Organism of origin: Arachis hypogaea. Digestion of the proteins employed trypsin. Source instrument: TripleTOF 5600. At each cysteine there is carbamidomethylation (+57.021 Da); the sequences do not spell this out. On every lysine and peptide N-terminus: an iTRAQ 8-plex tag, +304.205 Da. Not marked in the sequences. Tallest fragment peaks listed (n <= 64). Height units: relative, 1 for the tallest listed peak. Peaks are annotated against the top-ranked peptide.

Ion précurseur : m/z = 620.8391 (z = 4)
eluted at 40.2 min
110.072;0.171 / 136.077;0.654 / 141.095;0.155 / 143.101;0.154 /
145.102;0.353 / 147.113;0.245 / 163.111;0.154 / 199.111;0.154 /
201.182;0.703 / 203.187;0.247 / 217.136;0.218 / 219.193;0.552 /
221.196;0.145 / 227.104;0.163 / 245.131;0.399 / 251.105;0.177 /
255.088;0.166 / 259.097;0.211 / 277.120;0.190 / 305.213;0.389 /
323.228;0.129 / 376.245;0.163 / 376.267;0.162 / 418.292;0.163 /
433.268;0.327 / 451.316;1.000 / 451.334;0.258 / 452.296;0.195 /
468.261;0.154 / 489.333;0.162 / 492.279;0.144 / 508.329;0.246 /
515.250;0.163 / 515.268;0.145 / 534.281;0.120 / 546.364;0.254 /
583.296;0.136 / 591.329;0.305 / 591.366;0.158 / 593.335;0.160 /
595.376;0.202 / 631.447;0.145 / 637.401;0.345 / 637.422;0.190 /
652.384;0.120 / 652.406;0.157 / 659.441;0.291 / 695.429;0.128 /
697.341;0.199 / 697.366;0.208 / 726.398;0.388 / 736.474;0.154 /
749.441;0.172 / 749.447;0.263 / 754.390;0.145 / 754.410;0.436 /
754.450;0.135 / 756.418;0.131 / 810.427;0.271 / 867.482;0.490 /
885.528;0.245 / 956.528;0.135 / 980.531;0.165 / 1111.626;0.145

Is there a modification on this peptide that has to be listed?
No modification to report.

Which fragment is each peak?
451.316 is y1; 595.376 is y3; 652.384 is y4; 749.447 is y5; 980.531 is y8; 433.268 is b1; 591.329 is b3; 754.410 is b4; 867.482 is b5; 1111.626 is b7; 136.077 is imm Y; 305.213 is cleaved tag

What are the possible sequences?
{"QTGYLPFIFEGSSPGSGK": 0.99}